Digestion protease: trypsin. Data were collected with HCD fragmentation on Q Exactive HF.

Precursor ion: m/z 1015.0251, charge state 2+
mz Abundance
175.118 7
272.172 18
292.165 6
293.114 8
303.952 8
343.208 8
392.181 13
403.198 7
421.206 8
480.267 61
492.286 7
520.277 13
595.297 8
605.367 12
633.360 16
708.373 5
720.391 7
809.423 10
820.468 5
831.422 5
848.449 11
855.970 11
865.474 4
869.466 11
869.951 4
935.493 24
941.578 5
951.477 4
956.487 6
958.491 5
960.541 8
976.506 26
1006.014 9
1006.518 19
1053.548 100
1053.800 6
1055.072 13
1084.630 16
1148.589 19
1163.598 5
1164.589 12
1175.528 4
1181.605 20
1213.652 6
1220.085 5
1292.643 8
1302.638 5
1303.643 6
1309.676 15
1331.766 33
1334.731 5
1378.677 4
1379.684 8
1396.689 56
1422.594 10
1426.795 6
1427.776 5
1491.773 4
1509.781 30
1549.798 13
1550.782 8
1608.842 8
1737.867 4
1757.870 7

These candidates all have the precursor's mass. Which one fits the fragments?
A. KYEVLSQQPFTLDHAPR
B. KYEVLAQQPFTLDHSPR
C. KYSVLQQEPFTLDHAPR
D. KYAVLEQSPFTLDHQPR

Answer: A
The b and y ions that match come to 24 for A, 12 for B, 15 for C and 7 for D.

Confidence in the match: 0.99
Assigned peaks:
- y1, 175.118
- y2, 272.172
- b2, 292.165
- internal YE, 293.114
- y3, 343.208
- internal YEV, 392.181
- b3-H2O, 403.198
- b3, 421.206
- y4, 480.267
- b4, 520.277
- y5, 595.297
- a5, 605.367
- b5, 633.360
- y6, 708.373
- b6, 720.391
- y7, 809.423
- b7-NH3, 831.422
- b7, 848.449
- y8, 956.487
- b8-H2O, 958.491
- b8, 976.506
- p-H2O 2+, 1006.014
- p-NH3 2+, 1006.518
- y9, 1053.548
- y10-H2O, 1163.598
- y10-NH3, 1164.589
- y10, 1181.605
- y11-NH3, 1292.643
- y11, 1309.676
- y12-H2O, 1378.677
- y12-NH3, 1379.684
- y12, 1396.689
- y13-H2O, 1491.773
- y13, 1509.781
- b13, 1549.798
- y14, 1608.842
- y15, 1737.867
- b15, 1757.870